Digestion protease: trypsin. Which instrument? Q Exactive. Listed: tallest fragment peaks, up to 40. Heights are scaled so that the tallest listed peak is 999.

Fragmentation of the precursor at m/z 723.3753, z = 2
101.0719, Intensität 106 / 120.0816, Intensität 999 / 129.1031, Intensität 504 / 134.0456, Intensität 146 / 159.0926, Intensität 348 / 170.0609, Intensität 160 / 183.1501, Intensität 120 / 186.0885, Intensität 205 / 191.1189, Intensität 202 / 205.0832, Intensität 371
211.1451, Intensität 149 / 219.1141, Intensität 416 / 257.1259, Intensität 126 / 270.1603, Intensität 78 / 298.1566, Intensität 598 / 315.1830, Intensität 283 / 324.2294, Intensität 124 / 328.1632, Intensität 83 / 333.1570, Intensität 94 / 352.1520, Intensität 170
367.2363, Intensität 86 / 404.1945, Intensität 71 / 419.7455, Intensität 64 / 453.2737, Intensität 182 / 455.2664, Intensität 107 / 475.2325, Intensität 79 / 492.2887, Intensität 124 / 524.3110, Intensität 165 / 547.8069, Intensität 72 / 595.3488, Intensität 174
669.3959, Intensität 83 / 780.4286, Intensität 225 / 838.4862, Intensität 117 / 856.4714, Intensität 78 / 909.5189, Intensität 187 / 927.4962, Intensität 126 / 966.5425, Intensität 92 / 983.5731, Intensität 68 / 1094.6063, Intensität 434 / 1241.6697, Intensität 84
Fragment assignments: 134.0456 (y1 +D), 205.0832 (y2 +A), 352.1520 (y3 +F), 315.1830 (b2 +WK), 838.4862 (b7), 419.7455 (b7 2+), 909.5189 (b8 +A), 455.2664 (b8 2+), 966.5425 (b9 +G), 1094.6063 (b10 +Q), 547.8069 (b10 2+), 1241.6697 (b11 +F), 298.1566 (b2-NH3), 183.1501 (internal PI-CO), 186.0885 (internal GQ), 191.1189 (internal FA-CO), 211.1451 (internal PI), 219.1141 (internal FA), 257.1259 (internal AGQ), 324.2294 (internal PII), 328.1632 (internal AAGQ), 333.1570 (internal GQF), 404.1945 (internal AGQF), 453.2737 (internal PIIE), 524.3110 (internal PIIEA), 595.3488 (internal PIIEAA), 101.0719 (imm Q), 120.0816 (imm F), 159.0926 (imm W)
Peptide: WKPIIEAAGQFAD
ID confidence: 0.99
Calculated monoisotopic mass: 1444.7351 Da | Precursor error: +0.7 ppm | Bonds covered: 7 of 12 | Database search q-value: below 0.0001 | Precursor neutral mass: 1444.736 Da | Residues the ladder does not order: W1-K2, P3-A7